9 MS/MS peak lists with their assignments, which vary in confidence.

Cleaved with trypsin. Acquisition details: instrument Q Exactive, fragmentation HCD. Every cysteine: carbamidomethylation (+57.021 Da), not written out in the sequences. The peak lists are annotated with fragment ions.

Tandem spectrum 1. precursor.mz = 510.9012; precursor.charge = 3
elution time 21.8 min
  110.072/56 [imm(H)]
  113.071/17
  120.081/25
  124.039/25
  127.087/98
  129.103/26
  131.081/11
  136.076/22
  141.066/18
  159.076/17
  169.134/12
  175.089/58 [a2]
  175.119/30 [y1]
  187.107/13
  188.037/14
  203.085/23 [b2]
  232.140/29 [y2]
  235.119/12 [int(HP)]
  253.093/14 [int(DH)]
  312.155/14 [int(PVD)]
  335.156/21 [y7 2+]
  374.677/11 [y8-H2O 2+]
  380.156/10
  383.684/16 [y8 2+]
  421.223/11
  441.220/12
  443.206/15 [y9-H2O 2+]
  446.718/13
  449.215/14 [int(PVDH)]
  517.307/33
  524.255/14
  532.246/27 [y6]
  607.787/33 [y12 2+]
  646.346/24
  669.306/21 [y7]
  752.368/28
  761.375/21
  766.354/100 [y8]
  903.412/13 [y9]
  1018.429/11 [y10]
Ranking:
1) AMNPVDHPHGGGEGR (near certain, 99%)
Intensity explained: 53%
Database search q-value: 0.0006
Cleavage: one end was not made by the enzyme

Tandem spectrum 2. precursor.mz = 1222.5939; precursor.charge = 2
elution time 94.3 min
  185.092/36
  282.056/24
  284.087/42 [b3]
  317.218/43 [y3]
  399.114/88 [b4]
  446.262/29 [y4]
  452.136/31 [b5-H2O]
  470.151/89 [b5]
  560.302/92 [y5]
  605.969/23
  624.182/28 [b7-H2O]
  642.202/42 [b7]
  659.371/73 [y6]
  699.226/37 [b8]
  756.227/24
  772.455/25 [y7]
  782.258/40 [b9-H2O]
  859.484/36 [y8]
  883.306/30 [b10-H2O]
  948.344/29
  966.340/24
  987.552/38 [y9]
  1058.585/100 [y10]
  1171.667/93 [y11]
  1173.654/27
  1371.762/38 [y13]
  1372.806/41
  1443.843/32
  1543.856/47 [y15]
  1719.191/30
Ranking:
1) AN[Ammonia-loss]DDAGDGTTTATVLAQSIVNEGLK (likely, 70%)

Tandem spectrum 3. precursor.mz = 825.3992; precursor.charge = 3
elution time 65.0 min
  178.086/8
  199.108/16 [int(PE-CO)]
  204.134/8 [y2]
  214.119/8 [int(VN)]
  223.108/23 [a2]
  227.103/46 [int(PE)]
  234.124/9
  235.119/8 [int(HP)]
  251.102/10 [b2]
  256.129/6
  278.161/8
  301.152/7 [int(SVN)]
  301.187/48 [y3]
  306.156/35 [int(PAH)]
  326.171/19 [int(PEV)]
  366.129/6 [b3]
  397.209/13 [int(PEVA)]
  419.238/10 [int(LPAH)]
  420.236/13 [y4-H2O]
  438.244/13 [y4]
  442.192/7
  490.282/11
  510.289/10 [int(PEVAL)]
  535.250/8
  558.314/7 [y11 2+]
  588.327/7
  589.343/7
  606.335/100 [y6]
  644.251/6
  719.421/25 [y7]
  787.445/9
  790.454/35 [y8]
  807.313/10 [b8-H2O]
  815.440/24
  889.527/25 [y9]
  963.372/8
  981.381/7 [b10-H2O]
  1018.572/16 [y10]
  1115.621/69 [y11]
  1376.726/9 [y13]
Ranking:
1) YSDN[Deamidated]GTSVSSVNFPEVALPAHPGK (very likely, 90%)
Intensity explained: 84%
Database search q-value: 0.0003

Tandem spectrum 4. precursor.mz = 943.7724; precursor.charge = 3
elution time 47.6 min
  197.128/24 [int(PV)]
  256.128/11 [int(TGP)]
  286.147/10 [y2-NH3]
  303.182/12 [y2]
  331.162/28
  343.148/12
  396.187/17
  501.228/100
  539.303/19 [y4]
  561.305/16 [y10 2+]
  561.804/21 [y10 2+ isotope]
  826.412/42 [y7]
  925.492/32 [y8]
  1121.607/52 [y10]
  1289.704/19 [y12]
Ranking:
1) VGDGDTGPN[Deamidated]TGGMGAYSPAPVVTADVHQR picked at isotope +2 (toss-up, 55%)

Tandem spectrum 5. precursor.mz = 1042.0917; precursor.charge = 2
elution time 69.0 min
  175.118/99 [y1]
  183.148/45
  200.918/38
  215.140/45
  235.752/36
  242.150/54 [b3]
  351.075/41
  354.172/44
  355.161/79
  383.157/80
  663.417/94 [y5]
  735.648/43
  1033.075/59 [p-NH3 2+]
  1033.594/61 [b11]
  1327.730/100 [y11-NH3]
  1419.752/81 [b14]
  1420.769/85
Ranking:
1) ALGAPLNTPVVRDDIYVLR picked at isotope +1 (toss-up, 60%)

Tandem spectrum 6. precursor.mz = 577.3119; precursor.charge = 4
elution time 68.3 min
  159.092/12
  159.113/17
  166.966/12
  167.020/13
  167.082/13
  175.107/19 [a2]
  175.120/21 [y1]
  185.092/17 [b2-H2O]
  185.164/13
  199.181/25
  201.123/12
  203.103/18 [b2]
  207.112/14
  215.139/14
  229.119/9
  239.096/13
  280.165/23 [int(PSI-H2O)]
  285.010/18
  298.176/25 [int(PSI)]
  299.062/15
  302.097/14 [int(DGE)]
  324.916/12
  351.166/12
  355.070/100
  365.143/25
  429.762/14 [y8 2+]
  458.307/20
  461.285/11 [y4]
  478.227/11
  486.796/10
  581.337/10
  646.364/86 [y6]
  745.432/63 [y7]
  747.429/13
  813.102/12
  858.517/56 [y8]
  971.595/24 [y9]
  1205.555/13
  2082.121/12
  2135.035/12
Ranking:
1) TTPSIIAYANDGEILVGQSAKR picked at isotope +2 (very likely, 90%)
Intensity explained: 46%
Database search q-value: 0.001

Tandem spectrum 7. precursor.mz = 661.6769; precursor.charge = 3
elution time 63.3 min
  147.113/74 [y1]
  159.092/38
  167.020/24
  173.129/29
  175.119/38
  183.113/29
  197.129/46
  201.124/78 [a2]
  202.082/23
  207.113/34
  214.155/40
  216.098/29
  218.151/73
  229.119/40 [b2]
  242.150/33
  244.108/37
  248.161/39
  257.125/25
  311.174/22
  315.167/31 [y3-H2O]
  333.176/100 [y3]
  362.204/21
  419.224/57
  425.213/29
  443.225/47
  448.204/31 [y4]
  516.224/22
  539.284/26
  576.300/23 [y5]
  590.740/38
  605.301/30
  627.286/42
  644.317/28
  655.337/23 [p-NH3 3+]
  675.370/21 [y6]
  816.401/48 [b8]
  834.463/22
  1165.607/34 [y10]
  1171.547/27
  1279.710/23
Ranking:
1) IDSDGSKLFETLVKDGEK picked at isotope +2 (very likely, 90%)
Intensity explained: 34%
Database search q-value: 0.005

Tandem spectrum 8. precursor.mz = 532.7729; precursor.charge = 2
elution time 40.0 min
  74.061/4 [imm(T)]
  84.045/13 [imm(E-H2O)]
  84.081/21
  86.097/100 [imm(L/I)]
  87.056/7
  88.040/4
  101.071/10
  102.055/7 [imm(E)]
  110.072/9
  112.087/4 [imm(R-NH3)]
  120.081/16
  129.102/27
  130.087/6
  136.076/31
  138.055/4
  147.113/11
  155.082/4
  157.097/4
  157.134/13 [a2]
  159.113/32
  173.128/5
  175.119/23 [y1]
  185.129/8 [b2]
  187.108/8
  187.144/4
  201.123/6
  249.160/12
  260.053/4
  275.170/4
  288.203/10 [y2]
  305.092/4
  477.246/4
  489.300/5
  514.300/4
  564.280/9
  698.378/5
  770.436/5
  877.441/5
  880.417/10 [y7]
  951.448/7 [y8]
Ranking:
1) IASTW[Dioxidation]EGIR (toss-up, 60%)
2) LASTW[Dioxidation]EGIR (long shot, 20%)
Leucine and isoleucine cannot be told apart here.

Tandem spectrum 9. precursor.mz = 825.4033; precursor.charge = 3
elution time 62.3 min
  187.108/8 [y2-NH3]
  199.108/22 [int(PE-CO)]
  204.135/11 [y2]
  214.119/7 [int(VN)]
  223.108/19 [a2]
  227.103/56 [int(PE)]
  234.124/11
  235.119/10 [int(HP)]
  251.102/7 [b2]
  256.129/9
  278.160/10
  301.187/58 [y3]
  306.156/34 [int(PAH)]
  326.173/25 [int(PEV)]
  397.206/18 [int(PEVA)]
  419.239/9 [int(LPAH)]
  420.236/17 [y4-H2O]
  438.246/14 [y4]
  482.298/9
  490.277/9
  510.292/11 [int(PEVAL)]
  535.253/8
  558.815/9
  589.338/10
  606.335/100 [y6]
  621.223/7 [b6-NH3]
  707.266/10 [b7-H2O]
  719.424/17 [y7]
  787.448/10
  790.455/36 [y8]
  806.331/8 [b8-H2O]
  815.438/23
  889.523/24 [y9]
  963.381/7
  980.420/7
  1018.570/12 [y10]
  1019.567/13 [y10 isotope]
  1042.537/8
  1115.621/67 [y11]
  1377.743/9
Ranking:
1) YSDNGTSVSSVNFPEVALPAHPGK picked at isotope +1 (likely, 80%)
2) YSDNGTSVSSVN[Deamidated]FPEVALPAHPGK (long shot, 5%)
Deamidation and a 13C precursor both add about 1 Da.